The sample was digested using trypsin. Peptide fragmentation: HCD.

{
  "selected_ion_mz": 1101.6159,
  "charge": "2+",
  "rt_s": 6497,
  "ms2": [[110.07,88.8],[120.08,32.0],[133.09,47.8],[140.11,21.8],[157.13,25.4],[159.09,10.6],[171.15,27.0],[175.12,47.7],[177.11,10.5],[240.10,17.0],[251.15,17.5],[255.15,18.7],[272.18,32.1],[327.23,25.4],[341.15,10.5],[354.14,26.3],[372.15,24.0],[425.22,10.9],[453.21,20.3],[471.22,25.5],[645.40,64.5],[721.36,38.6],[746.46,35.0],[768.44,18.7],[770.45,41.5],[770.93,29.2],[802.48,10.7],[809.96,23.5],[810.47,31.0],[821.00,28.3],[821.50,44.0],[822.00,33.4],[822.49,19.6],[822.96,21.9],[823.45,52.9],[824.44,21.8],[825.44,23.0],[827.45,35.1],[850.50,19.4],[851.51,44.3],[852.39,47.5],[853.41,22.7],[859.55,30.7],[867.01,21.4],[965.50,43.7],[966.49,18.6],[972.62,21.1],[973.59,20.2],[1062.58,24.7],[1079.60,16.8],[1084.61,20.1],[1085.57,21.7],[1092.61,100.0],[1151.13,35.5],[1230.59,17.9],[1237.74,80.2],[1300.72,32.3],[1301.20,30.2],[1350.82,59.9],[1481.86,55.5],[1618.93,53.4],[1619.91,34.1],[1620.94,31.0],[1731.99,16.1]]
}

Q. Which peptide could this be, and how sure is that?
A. EQNVLHMLHQILTPFLLR
Confidence in the match: 99%

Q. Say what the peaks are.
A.
* 110.07 = immonium H
* 120.08 = immonium F
* 175.12 = y(1)
* 240.10 = b(2)-18
* 251.15 = int. LH
* 354.14 = b(3)-18
* 372.15 = b(3)
* 453.21 = b(4)-18
* 471.22 = b(4)
* 645.40 = y(5)
* 721.36 = b(6)
* 746.46 = y(6)
* 809.96 = y(13)^2
* 810.47 = y(13)^2 M+1
* 859.55 = y(7)
* 965.50 = b(8)
* 972.62 = y(8)
* 1092.61 = prec-18^2
* 1230.59 = b(10)
* 1237.74 = y(10)
* 1350.82 = y(11)
* 1481.86 = y(12)
* 1618.93 = y(13)
* 1731.99 = y(14)

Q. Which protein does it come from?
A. Lymphoid-specific helicase (HELLS, Q9NRZ9), residues 433 to 450.

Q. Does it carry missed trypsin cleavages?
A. The peptide contains none.

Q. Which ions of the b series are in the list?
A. b3, b4, b6, b8 and b10.

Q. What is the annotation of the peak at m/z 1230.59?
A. Ion: b(10). m/z: 1230.59. Corresponds to the first 10 residues (EQNVLHMLHQ), charge 1+.